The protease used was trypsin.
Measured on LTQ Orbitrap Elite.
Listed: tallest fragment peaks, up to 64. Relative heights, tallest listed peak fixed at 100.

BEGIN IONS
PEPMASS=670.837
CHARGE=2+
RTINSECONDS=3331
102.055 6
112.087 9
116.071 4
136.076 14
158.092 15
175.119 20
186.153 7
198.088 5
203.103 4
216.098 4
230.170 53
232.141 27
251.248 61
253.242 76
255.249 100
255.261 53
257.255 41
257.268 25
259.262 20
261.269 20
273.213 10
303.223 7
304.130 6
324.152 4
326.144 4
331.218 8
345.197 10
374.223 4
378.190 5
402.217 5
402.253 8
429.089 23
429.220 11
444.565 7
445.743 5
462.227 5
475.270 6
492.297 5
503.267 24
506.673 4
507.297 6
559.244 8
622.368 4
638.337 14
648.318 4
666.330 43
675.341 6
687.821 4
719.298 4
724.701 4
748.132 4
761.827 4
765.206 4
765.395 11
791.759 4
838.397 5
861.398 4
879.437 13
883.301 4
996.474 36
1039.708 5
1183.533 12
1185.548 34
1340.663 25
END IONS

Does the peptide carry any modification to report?
Yes. Modification entry: a TMT 6/10/11-plex tag on the N-terminus and deamidation on N1.

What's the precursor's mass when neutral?
The neutral mass is 1339.659 Da, from (m/z − 1.00728) × 2.

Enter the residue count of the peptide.
The peptide is 10 residues long.

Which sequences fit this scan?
{"[+229.1629]-N[+0.9840]GTYVNTEGR": 0.99}

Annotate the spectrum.
102.055  immonium E
112.087  immonium R-NH3
136.076  immonium Y
158.092  y1-NH3
175.119  y1
230.170  tag ion
232.141  y2
345.197  b1
374.223  a2
402.217  b2
462.227  y4
475.270  a3
503.267  b3
559.244  y5-NH3
638.337  a4
648.318  b4-H2O
666.330  b4
675.341  y6
765.395  b5
838.397  y7
879.437  b6
996.474  y9
1340.663  parent

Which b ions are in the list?
b1, b2, b3, b4, b5 and b6.